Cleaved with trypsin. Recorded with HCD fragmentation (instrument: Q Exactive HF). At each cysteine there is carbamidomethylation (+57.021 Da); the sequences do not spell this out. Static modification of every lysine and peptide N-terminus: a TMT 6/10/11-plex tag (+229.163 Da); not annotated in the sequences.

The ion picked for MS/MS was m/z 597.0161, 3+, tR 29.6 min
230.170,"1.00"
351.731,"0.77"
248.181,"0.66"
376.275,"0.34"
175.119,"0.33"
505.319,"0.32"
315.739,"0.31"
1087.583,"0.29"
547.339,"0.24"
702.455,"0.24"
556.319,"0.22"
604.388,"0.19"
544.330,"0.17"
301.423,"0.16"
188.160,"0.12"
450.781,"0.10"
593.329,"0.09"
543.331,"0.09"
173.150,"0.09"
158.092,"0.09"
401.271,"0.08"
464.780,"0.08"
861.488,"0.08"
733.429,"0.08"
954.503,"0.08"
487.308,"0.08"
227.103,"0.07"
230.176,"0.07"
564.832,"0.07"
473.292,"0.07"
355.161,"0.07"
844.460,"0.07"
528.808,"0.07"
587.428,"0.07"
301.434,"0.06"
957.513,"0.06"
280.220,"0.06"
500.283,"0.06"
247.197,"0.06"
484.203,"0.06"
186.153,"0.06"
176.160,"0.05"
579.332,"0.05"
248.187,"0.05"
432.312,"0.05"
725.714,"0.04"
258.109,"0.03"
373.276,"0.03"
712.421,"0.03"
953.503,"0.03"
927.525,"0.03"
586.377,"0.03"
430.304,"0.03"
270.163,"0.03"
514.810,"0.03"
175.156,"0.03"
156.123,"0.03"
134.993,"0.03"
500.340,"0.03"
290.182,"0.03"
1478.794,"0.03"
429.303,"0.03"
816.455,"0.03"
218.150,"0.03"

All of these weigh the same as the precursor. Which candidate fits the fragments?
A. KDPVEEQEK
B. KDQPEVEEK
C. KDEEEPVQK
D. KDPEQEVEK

D

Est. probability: 0.99
Marked peaks: 230.170: tag ion | 351.731: b2 2+ | 355.161: int PEQ | 376.275: y1 | 464.780: b4 2+ | 484.203: int PEQE | 487.308: y2-H2O | 505.319: y2 | 528.808: b5 2+ | 586.377: y3-H2O | 587.428: b1 | 593.329: b6 2+ | 604.388: y3 | 702.455: b2 | 733.429: y4 | 844.460: y5-NH3 | 861.488: y5 | 1087.583: y7